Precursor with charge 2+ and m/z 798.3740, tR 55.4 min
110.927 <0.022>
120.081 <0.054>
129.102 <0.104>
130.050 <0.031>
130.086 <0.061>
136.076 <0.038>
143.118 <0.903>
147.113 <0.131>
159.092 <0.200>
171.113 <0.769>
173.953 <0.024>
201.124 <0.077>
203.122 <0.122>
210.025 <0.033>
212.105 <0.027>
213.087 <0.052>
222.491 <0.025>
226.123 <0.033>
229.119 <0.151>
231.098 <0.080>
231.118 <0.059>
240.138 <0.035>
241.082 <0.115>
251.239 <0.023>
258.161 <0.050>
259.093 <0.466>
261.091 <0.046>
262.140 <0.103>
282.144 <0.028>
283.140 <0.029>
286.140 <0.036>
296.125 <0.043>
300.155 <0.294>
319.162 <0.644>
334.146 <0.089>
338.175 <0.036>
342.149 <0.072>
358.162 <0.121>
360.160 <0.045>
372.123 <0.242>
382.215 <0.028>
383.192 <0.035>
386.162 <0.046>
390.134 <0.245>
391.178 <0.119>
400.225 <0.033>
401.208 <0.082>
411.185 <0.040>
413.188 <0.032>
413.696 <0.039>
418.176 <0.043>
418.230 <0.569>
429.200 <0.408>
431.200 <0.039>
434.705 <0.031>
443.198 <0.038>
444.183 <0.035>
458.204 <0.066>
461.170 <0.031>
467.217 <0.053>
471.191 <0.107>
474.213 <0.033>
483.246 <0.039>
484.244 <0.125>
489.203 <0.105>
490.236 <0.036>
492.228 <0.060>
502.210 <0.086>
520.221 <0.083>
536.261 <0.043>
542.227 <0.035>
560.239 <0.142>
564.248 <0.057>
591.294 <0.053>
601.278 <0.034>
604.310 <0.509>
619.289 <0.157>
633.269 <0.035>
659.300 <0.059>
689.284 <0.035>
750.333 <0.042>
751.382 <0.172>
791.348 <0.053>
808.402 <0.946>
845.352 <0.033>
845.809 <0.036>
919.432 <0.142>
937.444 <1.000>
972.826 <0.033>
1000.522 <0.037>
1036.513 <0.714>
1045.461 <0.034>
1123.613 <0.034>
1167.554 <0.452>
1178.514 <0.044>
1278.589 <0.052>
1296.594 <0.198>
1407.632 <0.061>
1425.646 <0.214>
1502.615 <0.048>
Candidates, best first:
- AVEEMVEGFWVGDK, almost certain, 99%
Error: -0.2 ppm
Bonds covered: 12 of 13
Precursor neutral mass: 1594.733 Da
Order taken from the database: A1-V2
Fragment assignments: y8 937.444; y7 808.402; a2 143.118; b2 171.113; y9 1036.513; y3 319.162; y4 418.230; y5 604.310; internal-EE 259.093; y10 1167.554; b4 429.200; b3 300.155; internal-EEM 390.134; internal-EEM-H2O 372.123; y12 1425.646; imm(W) 159.092; y11 1296.594; y6 751.382; internal-VE 229.119; b5 560.239; y8-H2O 919.432; y1 147.113; internal-MV-CO 203.122; internal-VEE 358.162; internal-GFW 391.178; internal-EE-H2O 241.082; internal-VEEM 489.203; y1-H2O 129.102; y2 262.140; internal-EGFW 520.221; y4-NH3 401.208; internal-EE-CO 231.098; internal-VE-CO 201.124; internal-EMV-H2O 342.149; internal-WVGD 458.204; y1-NH3 130.086; y12-H2O 1407.632; internal-MV 231.118; imm(F) 120.081; y11-H2O 1278.589; internal-EM 261.091; internal-EMV 360.160; b10 1178.514; b4-H2O 411.185; internal-VEG 286.140; b5-H2O 542.227; b3-H2O 282.144

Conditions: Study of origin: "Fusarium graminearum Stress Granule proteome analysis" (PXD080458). Species: Fusarium graminearum. Sample details: extract: stress granule-enriched fraction. The digest was prepared with trypsin. The measurements were made on Q Exactive.